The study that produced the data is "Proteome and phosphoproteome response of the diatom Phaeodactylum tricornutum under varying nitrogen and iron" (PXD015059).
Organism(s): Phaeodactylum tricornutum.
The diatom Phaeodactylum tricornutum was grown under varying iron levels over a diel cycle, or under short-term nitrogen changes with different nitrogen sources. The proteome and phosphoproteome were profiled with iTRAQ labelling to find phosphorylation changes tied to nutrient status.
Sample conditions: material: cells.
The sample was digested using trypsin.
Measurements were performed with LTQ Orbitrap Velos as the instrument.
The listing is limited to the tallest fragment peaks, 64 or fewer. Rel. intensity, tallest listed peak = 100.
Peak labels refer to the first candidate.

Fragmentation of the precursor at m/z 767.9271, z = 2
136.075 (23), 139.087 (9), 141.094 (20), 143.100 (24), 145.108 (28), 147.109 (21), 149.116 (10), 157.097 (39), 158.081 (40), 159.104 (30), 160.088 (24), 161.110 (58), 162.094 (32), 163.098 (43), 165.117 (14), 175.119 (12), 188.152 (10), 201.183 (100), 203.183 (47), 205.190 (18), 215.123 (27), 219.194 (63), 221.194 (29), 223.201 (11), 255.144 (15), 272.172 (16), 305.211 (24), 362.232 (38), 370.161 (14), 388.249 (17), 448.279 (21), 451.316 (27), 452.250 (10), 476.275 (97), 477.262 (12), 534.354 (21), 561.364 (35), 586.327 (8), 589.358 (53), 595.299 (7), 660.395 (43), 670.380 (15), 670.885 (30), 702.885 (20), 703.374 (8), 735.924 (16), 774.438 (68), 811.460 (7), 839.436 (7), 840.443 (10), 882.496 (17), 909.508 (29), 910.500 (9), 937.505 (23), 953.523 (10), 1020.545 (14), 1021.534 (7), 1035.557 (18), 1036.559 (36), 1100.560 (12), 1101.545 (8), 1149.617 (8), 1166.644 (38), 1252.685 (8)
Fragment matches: Y immonium = 136.075 | tag ion = 305.211 | b1+ = 362.232 | a2+ = 448.279 | y1+ = 451.316 | b2+ = 476.275 | y2-CH4SO+ = 534.354 | a3+ = 561.364 | b3+ = 589.358 | b4+ = 660.395 | parent-CH4SO++ = 735.924 | b5+ = 774.438 | y4-CH4SO+ = 811.460 | y5-CH4SO+ = 882.496 | a6+ = 909.508 | b6+ = 937.505
Match: [iTRAQ8plex]-GNIANYM[Oxidation]K[iTRAQ8plex]
P(correct): 99%
Modifications: an iTRAQ 8-plex tag on the N-terminus, oxidation on M7 and an iTRAQ 8-plex tag on K8; Molecular formula: C53[13C]14H111N17[15N]2O19S; Precursor error: -2.5 ppm; Share of listed intensity explained: 34%; Bond coverage: 7 of 7; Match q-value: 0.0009; Protein match: (d)CMP kinase (PHATRDRAFT_46077, B7FZZ2); Protein positions: 194-201; Species: Phaeodactylum tricornutum; Neutral mass: 1533.840 Da; Order not shown by the fragments: none